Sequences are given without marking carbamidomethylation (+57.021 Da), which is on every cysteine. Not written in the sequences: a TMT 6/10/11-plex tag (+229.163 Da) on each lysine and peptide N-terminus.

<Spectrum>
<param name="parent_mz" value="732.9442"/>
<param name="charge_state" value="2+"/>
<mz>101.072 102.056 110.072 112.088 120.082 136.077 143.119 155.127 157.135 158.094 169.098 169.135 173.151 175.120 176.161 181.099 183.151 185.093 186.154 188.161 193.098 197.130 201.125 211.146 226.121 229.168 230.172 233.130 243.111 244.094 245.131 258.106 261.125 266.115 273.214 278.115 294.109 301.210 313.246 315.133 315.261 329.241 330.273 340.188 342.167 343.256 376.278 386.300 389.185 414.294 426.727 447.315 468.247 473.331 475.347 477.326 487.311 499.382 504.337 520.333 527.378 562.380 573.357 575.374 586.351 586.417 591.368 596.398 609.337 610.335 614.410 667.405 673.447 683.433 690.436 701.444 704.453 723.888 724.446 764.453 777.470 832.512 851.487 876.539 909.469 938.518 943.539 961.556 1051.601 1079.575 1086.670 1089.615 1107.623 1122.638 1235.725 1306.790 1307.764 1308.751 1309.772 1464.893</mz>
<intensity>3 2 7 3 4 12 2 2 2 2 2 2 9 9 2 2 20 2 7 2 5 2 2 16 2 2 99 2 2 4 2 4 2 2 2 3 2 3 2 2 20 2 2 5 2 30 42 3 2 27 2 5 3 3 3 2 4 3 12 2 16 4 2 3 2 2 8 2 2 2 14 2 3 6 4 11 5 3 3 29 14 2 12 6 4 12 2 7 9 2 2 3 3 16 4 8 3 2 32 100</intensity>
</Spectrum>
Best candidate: IALSSPYQK
Certainty: 0.99
Close rivals: -
Modifications: only the fixed ones | Theoretical neutral mass: 1463.8754 Da | Explained intensity: 63% | Cleavages seen: 8 of 8 | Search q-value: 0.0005 | Species: Cupriavidus necator | Residues whose order the peaks leave open: none
Peak identities:
101.072 → imm(Q)
136.077 → imm(Y)
230.172 → cleaved tag
315.261 → a1
343.256 → b1
376.278 → y1
386.300 → a2
389.185 → internal-PYQ
414.294 → b2
487.311 → y2-17
499.382 → a3
504.337 → y2
527.378 → b3
586.417 → a4
596.398 → b4-18
614.410 → b4
667.405 → y3
673.447 → a5
683.433 → b5-18
701.444 → b5
764.453 → y4
851.487 → y5
938.518 → y6
961.556 → b7
1051.601 → y7
1089.615 → b8
1122.638 → y8
1464.893 → p

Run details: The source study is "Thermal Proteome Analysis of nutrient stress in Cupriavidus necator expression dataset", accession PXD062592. The specimen is from Cupriavidus necator H16. Conditions of this sample: strain: H16; material: cells. Proteins were subjected to digestion with trypsin. Mass spectrometer used: Q Exactive. Fragment peaks have been charge-reduced to 1+ wherever their charge could be determined.